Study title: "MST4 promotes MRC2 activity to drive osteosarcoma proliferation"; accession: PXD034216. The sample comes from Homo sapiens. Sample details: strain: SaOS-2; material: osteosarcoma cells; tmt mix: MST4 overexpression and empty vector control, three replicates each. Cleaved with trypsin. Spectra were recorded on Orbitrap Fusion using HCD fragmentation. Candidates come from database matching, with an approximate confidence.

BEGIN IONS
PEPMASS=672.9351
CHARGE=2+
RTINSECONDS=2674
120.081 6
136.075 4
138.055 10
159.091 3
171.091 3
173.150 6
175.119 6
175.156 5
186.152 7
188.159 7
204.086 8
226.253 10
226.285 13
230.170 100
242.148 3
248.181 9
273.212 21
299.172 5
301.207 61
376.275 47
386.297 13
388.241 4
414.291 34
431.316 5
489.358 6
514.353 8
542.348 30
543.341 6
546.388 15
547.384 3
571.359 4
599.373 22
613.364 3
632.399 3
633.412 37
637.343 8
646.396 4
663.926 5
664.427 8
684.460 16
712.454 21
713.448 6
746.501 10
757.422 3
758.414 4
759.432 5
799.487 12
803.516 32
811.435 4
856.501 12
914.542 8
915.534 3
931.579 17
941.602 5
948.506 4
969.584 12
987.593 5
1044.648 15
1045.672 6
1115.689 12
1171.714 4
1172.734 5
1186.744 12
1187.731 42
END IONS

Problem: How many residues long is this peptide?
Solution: Its length is 9 residues.

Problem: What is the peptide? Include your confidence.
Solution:
* [TMT6plex]-ALQGISGLK[TMT6plex]	99%

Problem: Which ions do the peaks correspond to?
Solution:
* 230.170 = tag ion
* 242.148 = int LQ
* 273.212 = a1
* 299.172 = int LQG
* 301.207 = b1
* 376.275 = y1
* 386.297 = a2
* 414.291 = b2
* 489.358 = y2
* 514.353 = a3
* 542.348 = b3
* 546.388 = y3
* 599.373 = b4
* 633.412 = y4
* 663.926 = parent-18^2
* 664.427 = parent-17^2
* 684.460 = a5
* 712.454 = b5
* 746.501 = y5
* 799.487 = b6
* 803.516 = y6
* 856.501 = b7
* 914.542 = y7-17
* 931.579 = y7
* 941.602 = a8
* 969.584 = b8
* 1044.648 = y8